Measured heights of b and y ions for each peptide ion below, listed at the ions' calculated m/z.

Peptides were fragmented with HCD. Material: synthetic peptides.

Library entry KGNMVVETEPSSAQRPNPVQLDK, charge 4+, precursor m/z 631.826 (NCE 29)
147.113 30 y1
262.140 30 y2
315.176 20 b6^2
375.224 30 y3
430.221 30 b8^2
431.207 40 b4
503.282 20 y4
512.943 529 y14^3
530.276 150 b5
597.833 30 y10^2
629.344 160 b6
632.653 10 y17^3
633.352 60 y11^2
676.868 170 y12^2
699.404 20 y6
720.384 200 y13^2
758.387 140 b7
768.910 999 y14^2
833.431 30 y15^2
859.434 90 b8
883.955 40 y16^2
910.499 10 y8
988.477 140 b9

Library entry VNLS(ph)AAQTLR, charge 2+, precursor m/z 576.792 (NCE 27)
175.119 130 y1
214.119 999 b2
288.203 80 y2
327.203 120 b3
389.251 250 y3
470.237 200 y8^2
494.201 10 b4
517.309 350 y4
527.258 180 y9^2
565.238 20 b5
588.346 579 y5
659.383 410 y6
826.382 659 y7
939.466 250 y8
1053.509 80 y9

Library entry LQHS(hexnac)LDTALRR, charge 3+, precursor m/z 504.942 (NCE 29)
175.119 380 y1
242.150 300 b2
308.698 539 y5^2
379.209 190 b3
567.809 130 y8^2
616.389 430 y5
636.339 999 y9^2
700.368 110 y10^2
731.416 60 y6

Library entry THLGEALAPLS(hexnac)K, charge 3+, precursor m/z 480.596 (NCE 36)
147.113 70 y1
239.114 999 b2
352.198 350 b3
397.214 40 b8^2
409.219 40 b4
437.224 20 y2
538.262 90 b5
609.299 230 b6
647.361 20 y4
722.383 140 b7
793.420 150 b8
1003.557 10 b10

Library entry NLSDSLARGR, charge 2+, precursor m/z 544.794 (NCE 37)
175.119 110 y1
228.134 230 b2
232.140 90 y2
315.166 30 b3
330.201 999 y6^2
387.714 40 y7^2
431.230 100 y8^2
459.279 30 y4
487.773 160 y9^2
572.363 30 y5
630.309 20 b6
659.395 110 y6
774.422 50 y7
857.448 20 b8
861.454 180 y8
914.469 40 b9

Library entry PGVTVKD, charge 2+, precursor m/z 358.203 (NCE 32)
134.045 156 y1
155.081 999 b2
254.150 510 b3
262.140 968 y2
355.198 437 b4
361.208 187 y3
454.266 73 b5
462.256 166 y4
561.324 52 y5
618.346 312 y6

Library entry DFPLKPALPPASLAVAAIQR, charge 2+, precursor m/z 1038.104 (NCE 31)
175.119 40 y1
263.103 140 b2
360.155 360 b3
473.239 70 b4
558.336 20 y5
597.354 60 y12^2
601.334 10 b5
698.387 20 b6
728.441 10 y7
801.988 50 y16^2
882.508 70 b8
907.057 40 y18^2
980.591 20 y19^2
1096.647 50 y11
1193.700 719 y12
1306.784 40 y13
1377.821 50 y14
1474.874 999 y15
1602.969 20 y16
1716.053 10 y17

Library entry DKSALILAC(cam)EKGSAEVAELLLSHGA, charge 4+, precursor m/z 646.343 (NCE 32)
147.076 70 y2
244.129 90 b2
284.135 629 y3
299.171 70 y6^2
331.161 60 b3
355.713 40 y7^2
371.167 749 y4
371.229 30 b7^2
402.198 70 b4
484.251 999 y5
515.282 220 b5
525.268 40 b15^3
581.970 90 b17^3
597.336 889 y6
628.366 569 b6
687.358 50 b13^2
700.373 50 b20^3
710.420 470 y7
722.877 110 b14^2
741.451 320 b7
787.398 929 b15^2
812.488 200 b8
836.932 470 b16^2
839.462 300 y8
872.451 410 b17^2
910.499 190 y9
921.457 50 y18^2
936.972 539 b18^2
972.518 60 b9
993.514 130 b19^2

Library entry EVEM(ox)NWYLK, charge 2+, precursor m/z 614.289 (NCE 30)
147.113 952 y1
229.118 328 b2
260.197 749 y2
358.161 109 b3
423.260 671 y3
435.713 62 y6^2
500.234 78 y7^2
549.768 31 y8^2
609.340 265 y4
723.382 437 y5
870.418 562 y6
999.460 999 y7
1098.529 62 y8

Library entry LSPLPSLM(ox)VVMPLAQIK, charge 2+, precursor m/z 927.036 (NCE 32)
147.113 60 y1
201.123 60 b2
260.197 90 y2
298.176 320 b3
388.255 60 y3
411.260 90 b4
459.293 90 y4
508.313 40 b5
572.377 20 y5
573.325 10 y10^2
595.345 20 b6
629.867 30 y11^2
669.429 559 y6
708.429 20 b7
721.909 999 y13^2
778.451 50 y14^2
800.470 320 y7
826.978 110 y15^2
855.464 20 b8
870.494 40 y16^2
899.538 380 y8
954.533 10 b9
998.607 230 y9
1053.601 30 b10
1145.642 200 y10
1184.642 50 b11
1258.726 70 y11
1345.758 90 y12
1442.811 450 y13
1555.895 20 y14

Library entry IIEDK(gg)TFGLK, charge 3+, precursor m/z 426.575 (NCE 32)
147.113 999 y1
227.175 500 b2
232.647 20 y4^2
260.197 260 y2
317.218 989 y3
356.218 80 b3
404.240 60 y6^2
461.753 60 y7^2
464.287 949 y4
471.245 50 b4
565.334 859 y5
582.817 90 y9^2
807.472 130 y6
922.499 330 y7
1051.542 240 y8

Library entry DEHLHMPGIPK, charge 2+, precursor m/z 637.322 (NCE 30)
147.113 120 y1
244.166 999 y2
245.077 20 b2
382.136 240 b3
459.200 100 b8^2
495.220 130 b4
511.324 190 y5
515.287 120 y9^2
579.808 50 y10^2
632.279 210 b5
642.364 90 y6
763.319 410 b6
779.423 180 y7
892.507 80 y8
917.393 100 b8
1030.477 340 b9